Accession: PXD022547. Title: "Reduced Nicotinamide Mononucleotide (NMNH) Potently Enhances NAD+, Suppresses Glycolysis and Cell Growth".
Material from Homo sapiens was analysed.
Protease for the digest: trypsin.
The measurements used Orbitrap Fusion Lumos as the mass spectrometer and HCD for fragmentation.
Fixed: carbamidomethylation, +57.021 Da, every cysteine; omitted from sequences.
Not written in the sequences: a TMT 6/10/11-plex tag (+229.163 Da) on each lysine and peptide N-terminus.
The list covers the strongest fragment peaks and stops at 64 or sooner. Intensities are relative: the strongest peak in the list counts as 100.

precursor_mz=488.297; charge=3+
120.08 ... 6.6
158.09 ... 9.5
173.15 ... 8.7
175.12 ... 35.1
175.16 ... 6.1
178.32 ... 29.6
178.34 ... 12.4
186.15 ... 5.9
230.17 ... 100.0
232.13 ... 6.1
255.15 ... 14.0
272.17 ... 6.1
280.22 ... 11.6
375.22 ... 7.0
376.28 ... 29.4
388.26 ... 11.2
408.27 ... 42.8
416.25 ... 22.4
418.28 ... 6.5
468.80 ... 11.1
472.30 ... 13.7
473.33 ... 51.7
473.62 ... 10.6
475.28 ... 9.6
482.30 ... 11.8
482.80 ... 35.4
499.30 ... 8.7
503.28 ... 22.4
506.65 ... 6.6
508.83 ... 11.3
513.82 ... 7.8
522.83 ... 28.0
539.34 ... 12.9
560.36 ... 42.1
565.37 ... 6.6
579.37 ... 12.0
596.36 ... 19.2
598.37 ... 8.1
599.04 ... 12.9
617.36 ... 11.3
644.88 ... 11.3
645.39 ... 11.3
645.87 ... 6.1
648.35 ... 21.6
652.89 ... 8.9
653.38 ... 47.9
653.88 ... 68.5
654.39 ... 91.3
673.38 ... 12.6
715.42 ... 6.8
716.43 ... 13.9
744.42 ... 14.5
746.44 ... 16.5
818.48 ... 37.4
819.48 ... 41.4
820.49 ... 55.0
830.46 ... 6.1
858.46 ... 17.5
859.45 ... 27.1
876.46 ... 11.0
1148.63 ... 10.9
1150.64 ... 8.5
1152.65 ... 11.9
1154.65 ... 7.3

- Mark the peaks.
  [(175.12, "y1"), (272.17, "y2"), (499.30, "y4"), (876.46, "y7"), (418.28, "b3^2+"), (482.80, "b4^2+"), (539.34, "b5^2+"), (596.36, "b6^2+"), (644.88, "b7^2+"), (158.09, "y1-NH3"), (255.15, "y2-NH3"), (482.30, "p-H2O^3+"), (120.08, "imm. F"), (230.17, "tag ion"), (645.39, "b7^2+ M+1")]

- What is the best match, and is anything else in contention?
  KTFEINPR - 99%